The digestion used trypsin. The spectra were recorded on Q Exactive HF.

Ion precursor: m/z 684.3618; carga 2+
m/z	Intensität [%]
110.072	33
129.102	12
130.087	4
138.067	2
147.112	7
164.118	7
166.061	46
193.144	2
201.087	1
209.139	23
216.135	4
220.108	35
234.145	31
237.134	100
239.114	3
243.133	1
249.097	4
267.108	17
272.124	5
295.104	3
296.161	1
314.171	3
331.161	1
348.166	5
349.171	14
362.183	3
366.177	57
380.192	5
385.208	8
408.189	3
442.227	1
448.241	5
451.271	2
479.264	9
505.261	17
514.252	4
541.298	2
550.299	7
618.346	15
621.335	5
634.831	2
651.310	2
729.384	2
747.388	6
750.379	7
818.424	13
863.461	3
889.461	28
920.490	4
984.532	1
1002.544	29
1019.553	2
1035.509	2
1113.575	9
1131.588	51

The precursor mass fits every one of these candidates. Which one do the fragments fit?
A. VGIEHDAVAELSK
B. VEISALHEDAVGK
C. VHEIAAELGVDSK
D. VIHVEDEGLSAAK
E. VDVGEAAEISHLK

Best fit: C
The b and y ions that match come to 4 for A, 2 for B, 21 for C, 2 for D and 3 for E.

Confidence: 99%
Explained peaks:
| m/z | ion |
|---|---|
| 110.072 | immonium H |
| 129.102 | y1-H2O |
| 130.087 | y1-NH3 |
| 147.112 | y1 |
| 201.087 | AE internal |
| 209.139 | a2 |
| 216.135 | y2-H2O |
| 234.145 | y2 |
| 237.134 | b2 |
| 239.114 | HE-CO internal |
| 243.133 | EI internal |
| 249.097 | HE-H2O internal |
| 267.108 | HE internal |
| 272.124 | AAE internal |
| 296.161 | EIA-H2O internal |
| 314.171 | EIA internal |
| 331.161 | y3-H2O |
| 348.166 | b3-H2O |
| 349.171 | y3 |
| 362.183 | HEI-H2O internal |
| 366.177 | b3 |
| 380.192 | HEI internal |
| 385.208 | EIAA internal |
| 448.241 | y4 |
| 479.264 | b4 |
| 505.261 | y5 |
| 550.299 | b5 |
| 618.346 | y6 |
| 621.335 | b6 |
| 634.831 | y12++ |
| 729.384 | y7-H2O |
| 747.388 | y7 |
| 750.379 | b7 |
| 818.424 | y8 |
| 863.461 | b8 |
| 889.461 | y9 |
| 920.490 | b9 |
| 984.532 | y10-H2O |
| 1002.544 | y10 |
| 1019.553 | b10 |
| 1113.575 | y11-H2O |
| 1131.588 | y11 |